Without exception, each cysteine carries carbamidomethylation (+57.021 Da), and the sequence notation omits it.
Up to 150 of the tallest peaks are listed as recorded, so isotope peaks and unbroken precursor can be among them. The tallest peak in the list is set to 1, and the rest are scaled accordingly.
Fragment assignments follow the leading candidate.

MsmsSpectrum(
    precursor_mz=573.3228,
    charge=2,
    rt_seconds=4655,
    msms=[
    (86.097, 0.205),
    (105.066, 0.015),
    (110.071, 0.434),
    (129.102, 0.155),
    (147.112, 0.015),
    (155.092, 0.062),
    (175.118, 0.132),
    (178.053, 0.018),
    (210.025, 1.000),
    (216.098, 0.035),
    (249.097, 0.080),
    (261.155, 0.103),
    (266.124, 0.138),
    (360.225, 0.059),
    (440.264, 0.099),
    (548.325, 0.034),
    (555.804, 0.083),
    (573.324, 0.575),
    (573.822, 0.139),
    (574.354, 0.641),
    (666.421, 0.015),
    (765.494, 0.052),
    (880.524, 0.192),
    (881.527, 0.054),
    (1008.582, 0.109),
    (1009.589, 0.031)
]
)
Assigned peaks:
- y1, 175.118
- y4, 440.264
- y6, 666.421
- y7, 765.494
- y8, 880.524
- y9, 1008.582
- b2, 266.124
- b2-NH3, 249.097
- precursor^2+, 573.324
- imm L/I, 86.097
- imm H, 110.071
- precursor^2+ 13C, 573.822
- y8 13C, 881.527
- y9 13C, 1009.589
Candidates: {"HQDVLLPAPR": "99%"}
Mods: none | Precursor error: -3.7 ppm | Matched intensity: 50% | Protein: Biotin carboxylase (mccA, Q88FM2) | Residues: 449-458

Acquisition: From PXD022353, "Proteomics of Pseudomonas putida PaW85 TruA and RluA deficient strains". Organism of origin: Pseudomonas putida KT2440. Recorded for this sample: strain: PaW85 (KT2440 isogenic); material: whole cells; genotype: wild type; medium: M9 glucose + casamino acids; time: mid-log phase. Digestion was done with trypsin. Instrument for these spectra: LTQ Orbitrap XL.